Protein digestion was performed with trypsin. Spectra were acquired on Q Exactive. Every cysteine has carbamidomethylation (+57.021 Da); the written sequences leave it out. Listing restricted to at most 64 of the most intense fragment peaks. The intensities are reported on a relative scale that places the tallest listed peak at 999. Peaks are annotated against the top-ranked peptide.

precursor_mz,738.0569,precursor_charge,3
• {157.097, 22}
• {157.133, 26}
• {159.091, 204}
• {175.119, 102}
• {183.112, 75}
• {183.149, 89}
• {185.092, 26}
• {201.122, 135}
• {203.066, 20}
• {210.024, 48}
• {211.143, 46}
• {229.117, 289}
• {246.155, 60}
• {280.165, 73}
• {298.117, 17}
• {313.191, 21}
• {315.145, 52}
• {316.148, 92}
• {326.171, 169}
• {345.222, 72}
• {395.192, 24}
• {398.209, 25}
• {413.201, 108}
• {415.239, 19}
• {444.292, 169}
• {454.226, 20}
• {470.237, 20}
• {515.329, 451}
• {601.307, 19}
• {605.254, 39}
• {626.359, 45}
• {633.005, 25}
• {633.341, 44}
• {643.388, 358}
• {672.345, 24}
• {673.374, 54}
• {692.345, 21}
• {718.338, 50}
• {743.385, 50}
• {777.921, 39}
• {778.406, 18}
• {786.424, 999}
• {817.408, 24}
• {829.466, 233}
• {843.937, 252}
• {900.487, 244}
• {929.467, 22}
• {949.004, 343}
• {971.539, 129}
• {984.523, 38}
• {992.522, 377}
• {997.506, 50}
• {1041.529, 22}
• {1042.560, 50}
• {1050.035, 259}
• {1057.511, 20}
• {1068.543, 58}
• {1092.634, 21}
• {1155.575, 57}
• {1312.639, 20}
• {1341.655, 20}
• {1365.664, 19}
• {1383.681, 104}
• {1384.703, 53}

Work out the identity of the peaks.
ion	m/z
y1	175.119
y2	246.155
y3	345.222
y4	444.292
y5	515.329
y6	643.388
y7	829.466
y7^2	415.239
y9	971.539
y12^2	673.374
y14^2	786.424
y15^2	843.937
y17^2	949.004
y17^3	633.005
y18^2	992.522
y19^2	1050.035
b2	229.117
b3	316.148
b4	413.201
b12	1312.639
b13	1383.681
b13^2	692.345
y6-17	626.359
y19-17^2	1041.529
b4-18	395.192
b13-18	1365.664
a2	201.122
internal SP-28	157.097
internal PL-28	183.149
internal SP	185.092
internal DS	203.066
internal PL	211.143
internal WQ	315.145
internal PLD	326.171
internal PERFA	601.307
internal PERFAA	672.345
imm. W	159.091
y17^3 isotope	633.341

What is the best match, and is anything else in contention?
IDSPLDPERFAAAWQAVVAR
How sure: firm, 99%